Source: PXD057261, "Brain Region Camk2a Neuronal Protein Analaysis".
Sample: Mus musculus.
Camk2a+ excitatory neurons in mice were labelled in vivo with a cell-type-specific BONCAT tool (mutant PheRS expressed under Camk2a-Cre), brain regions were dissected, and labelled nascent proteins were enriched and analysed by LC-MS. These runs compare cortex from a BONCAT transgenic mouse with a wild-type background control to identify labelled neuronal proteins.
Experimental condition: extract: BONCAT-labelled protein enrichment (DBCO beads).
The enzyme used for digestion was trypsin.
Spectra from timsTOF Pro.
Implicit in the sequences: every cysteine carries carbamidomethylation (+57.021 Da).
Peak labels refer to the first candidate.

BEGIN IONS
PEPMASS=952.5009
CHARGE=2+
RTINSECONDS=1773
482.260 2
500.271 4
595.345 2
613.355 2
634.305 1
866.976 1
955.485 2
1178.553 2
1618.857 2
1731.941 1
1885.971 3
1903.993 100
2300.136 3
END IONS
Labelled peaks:
  482.26 b5-H2O
  500.27 b5
  595.35 b6-H2O
  613.36 b6
  1178.55 y9
  1618.86 y13
  1731.94 y14
  1903.99 p
Hits:
#1 GDILTLLNSTNKDWWK (highly likely, 90%)
Monoisotopic mass: 1902.9840 Da; Explained intensity: 91%; Protein: Spectrin alpha chain, non-erythrocytic 1 (Sptan1, P16546); Location: 991-1006; Precursor neutral mass: 1902.987 Da